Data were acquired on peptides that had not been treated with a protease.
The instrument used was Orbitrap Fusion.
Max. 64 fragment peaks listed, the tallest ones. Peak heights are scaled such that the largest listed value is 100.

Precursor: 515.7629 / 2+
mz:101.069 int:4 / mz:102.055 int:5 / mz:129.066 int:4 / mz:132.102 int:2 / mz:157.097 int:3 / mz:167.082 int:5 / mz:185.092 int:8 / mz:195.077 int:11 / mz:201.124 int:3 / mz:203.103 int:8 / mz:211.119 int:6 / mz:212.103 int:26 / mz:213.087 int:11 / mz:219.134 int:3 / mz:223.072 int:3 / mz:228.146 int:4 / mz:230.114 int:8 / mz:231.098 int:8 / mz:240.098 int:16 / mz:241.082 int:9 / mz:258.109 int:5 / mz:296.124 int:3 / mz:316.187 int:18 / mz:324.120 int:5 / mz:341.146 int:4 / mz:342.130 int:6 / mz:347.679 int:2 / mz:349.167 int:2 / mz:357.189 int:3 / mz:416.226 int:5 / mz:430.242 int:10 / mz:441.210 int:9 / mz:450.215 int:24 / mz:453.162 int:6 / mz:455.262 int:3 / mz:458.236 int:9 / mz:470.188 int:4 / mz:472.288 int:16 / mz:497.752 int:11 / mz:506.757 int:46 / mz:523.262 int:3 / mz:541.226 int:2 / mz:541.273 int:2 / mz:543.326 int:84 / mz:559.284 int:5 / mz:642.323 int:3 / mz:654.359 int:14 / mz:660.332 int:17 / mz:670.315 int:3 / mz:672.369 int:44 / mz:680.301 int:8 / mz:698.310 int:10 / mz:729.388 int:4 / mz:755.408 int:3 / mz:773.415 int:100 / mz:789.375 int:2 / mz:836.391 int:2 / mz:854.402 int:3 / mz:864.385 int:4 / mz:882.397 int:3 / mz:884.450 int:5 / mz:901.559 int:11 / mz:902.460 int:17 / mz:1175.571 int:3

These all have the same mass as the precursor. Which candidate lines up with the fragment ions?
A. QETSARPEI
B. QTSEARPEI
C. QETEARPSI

Best fit: C
How many b and y ions match? 6 for A, 4 for B and 10 for C.

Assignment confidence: 0.99
Peaks accounted for: 773.415 [y7], 543.326 [y5], 506.757 [precursor-18^2], 672.369 [y6], 450.215 [b8^2], 316.187 [y3], 902.460 [y8], 472.288 [y4], 240.098 [b2-18], 654.359 [y6-18], 213.087 [ET-18 internal], 698.310 [b6-17], 441.210 [b8-18^2], 241.082 [b2-17], 458.236 [TEAR internal], 230.114 [a2], 185.092 [PS internal], 231.098 [ET internal], 203.103 [ET-28 internal], 342.130 [b3-17], 102.055 [immonium E], 167.082 [PS-18 internal], 258.109 [b2], 884.450 [y8-18], 228.146 [AR internal], 101.069 [a1], 470.188 [b4-18], 341.146 [b3-18], 201.124 [y2-18], 357.189 [EAR internal], 755.408 [y7-18], 219.134 [y2], 882.397 [b8-17], 455.262 [y4-17], 157.097 [PS-28 internal], 349.167 [b6-18^2], 132.102 [y1], 541.226 [b5-18]